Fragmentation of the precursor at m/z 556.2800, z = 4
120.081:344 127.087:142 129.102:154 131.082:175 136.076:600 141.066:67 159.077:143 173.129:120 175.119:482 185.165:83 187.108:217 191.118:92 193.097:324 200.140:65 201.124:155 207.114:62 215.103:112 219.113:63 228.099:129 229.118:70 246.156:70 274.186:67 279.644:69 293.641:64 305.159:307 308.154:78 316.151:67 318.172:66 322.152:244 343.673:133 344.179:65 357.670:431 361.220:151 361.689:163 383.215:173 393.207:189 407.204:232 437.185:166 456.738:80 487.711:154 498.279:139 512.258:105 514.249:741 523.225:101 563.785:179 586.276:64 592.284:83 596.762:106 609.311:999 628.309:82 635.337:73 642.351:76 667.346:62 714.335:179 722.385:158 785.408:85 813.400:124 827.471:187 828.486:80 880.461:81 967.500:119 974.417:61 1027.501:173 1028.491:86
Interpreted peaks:
131.082	int(GT-CO)
136.076	imm(Y)
141.066	int(GT-H2O)
159.077	int(GT)
175.119	y1
201.124	int(VE-CO)
215.103	b5^3+
229.118	int(VE)
246.156	y2
293.641	b4^2+
305.159	y5^2+
316.151	int(VES)
322.152	b5^2+
357.670	b6^2+
383.215	y3
407.204	b7^2+
456.738	b8^2+
512.258	y4
514.249	b9^2+
563.785	b10^2+
586.276	b4
592.284	y5-NH3
609.311	y5
628.309	b11^2+
714.335	b6
785.408	a7
813.400	b7
880.461	y8
967.500	y9
1027.501	b9
Top hit: YREHGAVVDVESGTLPEHAR - near certain, 99%
Modifications: none
Precursor error: +1.5 ppm
Bond coverage: 14 of 19
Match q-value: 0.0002
Stretches of unproven order: Y1-H4, G13-L15

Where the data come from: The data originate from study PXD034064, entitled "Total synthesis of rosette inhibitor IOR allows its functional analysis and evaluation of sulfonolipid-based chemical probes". enzyme=trypsin.